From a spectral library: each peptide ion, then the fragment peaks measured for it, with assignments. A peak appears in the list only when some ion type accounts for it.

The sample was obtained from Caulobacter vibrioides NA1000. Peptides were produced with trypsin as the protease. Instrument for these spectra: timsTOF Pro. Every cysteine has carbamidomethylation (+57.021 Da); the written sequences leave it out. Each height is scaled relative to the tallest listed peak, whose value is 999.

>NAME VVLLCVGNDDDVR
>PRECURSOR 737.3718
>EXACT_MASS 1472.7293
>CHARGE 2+
Product m/z	Abundance	label
199.146	25	b(2)
312.226	383	b(3)
373.186	31	int. LCV
387.204	77	int. LLC
389.208	26	y(3)
425.311	68	b(4)
486.271	77	int. VLLC
504.241	42	y(4)
557.343	67	a(5)
585.343	173	b(5)
619.266	100	y(5)
656.417	31	a(6)
684.417	44	b(6)
733.307	118	y(6)
790.331	859	y(7)
889.396	541	y(8)
1032.404	48	y(9)-NH3
1049.428	999	y(9)
1162.510	573	y(10)
1275.592	223	y(11)
1473.735	225	parent
//
Estimated confidence: almost certain

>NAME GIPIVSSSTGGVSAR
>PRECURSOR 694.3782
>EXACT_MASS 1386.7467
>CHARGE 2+
Product m/z	Abundance	label
268.163	34	b(3)
310.211	11	int. PIV
333.183	14	y(3)
397.245	11	int. PIVS
484.279	10	int. PIVSS
489.276	19	y(5)
504.257	19	y(11)++
546.301	47	y(6)
567.351	25	b(6)
600.316	17	y(13)-H2O++
600.825	23	y(13)-NH3++
647.350	28	y(7)
654.376	15	b(7)
734.374	56	y(8)
821.413	101	y(9)
824.462	19	b(9)-H2O
908.442	213	y(10)
1007.509	207	y(11)
1120.589	23	y(12)
1217.645	999	y(13)
//
Estimated confidence: almost certain

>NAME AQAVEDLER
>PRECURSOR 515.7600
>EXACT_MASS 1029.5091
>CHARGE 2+
Product m/z	Abundance	label
229.116	31	int. VE
417.245	72	y(3)
532.269	152	y(4)
644.290	43	y(5)-NH3
661.314	420	y(5)
760.384	384	y(6)
831.418	999	y(7)
//
Estimated confidence: almost certain

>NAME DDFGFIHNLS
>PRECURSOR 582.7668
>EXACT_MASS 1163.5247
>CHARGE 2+
Product m/z	Abundance	label
231.057	132	b(2)
350.137	103	a(3)
378.130	182	b(3)
435.152	110	b(4)
459.236	122	y(8)-NH3++
470.232	302	y(4)
521.234	143	b(9)-H2O++
730.382	139	y(6)
770.384	331	y(7)-NH3
787.408	999	y(7)
917.441	137	y(8)-NH3
946.399	529	b(8)
//
Estimated confidence: almost certain

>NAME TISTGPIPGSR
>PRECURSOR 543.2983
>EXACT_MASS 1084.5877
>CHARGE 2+
Product m/z	Abundance	label
416.223	404	y(4)
512.275	42	y(5)-NH3
534.297	159	parent-H2O++
626.358	377	y(6)
652.364	48	b(7)-H2O
683.383	521	y(7)
784.427	242	y(8)
871.462	999	y(9)
//
Estimated confidence: almost certain

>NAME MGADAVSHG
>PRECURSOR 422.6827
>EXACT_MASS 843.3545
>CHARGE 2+
Product m/z	Abundance	label
213.096	194	y(2)
244.091	216	int. GAD
282.116	154	y(3)-H2O
300.128	410	y(3)
381.189	190	y(4)-H2O
399.198	289	y(4)
470.241	300	y(5)
585.267	183	y(6)
656.299	761	y(7)
713.320	999	y(8)
//
Estimated confidence: almost certain